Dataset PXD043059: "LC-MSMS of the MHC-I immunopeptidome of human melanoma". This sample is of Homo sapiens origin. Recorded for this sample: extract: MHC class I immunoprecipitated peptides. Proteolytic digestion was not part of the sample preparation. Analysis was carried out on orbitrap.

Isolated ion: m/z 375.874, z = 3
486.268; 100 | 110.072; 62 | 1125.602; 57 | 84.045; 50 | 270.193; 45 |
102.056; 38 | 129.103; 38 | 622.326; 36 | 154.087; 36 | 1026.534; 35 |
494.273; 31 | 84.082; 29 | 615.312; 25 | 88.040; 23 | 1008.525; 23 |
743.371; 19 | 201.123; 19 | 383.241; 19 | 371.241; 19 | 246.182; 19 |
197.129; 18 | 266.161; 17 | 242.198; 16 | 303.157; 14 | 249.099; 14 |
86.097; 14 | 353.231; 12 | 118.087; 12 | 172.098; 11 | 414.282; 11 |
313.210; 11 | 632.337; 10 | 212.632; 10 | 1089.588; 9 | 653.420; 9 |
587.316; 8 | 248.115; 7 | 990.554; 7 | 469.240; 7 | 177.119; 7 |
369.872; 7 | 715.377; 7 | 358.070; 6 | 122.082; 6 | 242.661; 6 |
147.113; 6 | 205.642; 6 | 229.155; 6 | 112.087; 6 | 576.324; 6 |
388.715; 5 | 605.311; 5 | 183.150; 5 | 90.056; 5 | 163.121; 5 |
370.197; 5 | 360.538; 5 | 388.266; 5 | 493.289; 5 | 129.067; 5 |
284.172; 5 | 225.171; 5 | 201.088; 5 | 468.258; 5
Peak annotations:
mz,ion
118.087,y1
246.182,y2
383.241,y3
270.193,b2
371.241,b3
486.268,b4
615.312,b5
743.371,b6
1008.525,b8
229.155,y2-17
493.289,y4-18
494.273,y4-17
622.326,y5-18
353.231,b3-18
177.119,b3-18^2
468.258,b4-18
469.240,b4-17
242.198,a2
587.316,a5
715.377,a6
369.872,precursor-18^3
370.197,precursor-17^3
1125.602,precursor
266.161,internal HK
84.045,immonium E-18
84.082,immonium K-17
86.097,immonium L/I
88.040,immonium D
102.056,immonium E
110.072,immonium H
112.087,immonium R-17
Proposed peptides: {"RLTDEQHKV": "99%"}
Modifications: none
Monoisotopic mass: 1124.5938 Da
Bonds covered: 7 of 8
Species: Homo sapiens
Neutral mass: 1124.600 Da
Residues whose order the peaks leave open: R1-L2